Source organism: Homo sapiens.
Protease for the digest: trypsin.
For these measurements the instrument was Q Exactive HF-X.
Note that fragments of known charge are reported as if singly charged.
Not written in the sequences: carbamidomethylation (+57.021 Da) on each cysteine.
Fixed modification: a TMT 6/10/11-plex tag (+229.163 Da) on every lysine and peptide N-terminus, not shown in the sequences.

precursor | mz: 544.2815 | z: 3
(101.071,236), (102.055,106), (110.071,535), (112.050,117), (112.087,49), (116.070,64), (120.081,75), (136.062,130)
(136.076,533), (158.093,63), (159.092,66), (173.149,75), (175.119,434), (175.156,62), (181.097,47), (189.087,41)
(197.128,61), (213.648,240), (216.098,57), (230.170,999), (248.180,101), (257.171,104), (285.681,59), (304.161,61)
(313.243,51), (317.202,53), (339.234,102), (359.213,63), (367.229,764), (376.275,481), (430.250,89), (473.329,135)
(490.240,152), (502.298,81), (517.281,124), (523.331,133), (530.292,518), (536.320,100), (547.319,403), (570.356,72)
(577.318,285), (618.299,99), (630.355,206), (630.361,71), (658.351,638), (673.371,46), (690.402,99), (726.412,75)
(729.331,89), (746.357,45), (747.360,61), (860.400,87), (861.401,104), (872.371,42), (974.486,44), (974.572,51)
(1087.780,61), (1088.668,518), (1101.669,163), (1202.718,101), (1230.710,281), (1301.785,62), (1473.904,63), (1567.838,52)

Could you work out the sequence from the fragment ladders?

The precursor at m/z 544.2815 with charge 3+ has a neutral mass of 1629.823 Da.

y ions: C-terminus first, starting mass water plus a proton (19.018):
y1 175.119: +156.101 = R
y2 304.161: +129.042 = E
y3 490.240: +186.079 = W
y4 618.299: +128.059 = Q
y5 746.357: +128.058 = Q
y6 860.400: +114.043 = N
From: last y ion; to: whole peptide (MH+); difference: 770.43 = an open gap

Reading the b ions from the N-terminus, with a proton (1.007) as the start:
b1 367.229: +366.222 = H with the terminal +229.16
b2 530.292: +163.063 = Y
b3 658.351: +128.059 = Q

The complement of y 860.400 lies 113.09 from b 658.351: L/I

The peptide that matches is HYQINQQWER, with a calculated mass of 1629.821 Da. Telling L from I takes more than these masses.

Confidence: almost certain, 99%
Fragment assignments: 101.071: Q immonium; 102.055: E immonium; 110.071: H immonium; 112.087: R-NH3 immonium; 136.076: Y immonium; 158.093: y1-NH3; 159.092: W immonium; 175.119: y1; 230.170: tag ion; 304.161: y2; 339.234: a1; 367.229: b1; 490.240: y3; 502.298: a2; 530.292: b2; 618.299: y4; 630.355: a3; 658.351: b3; 729.331: y5-NH3; 746.357: y5; 860.400: y6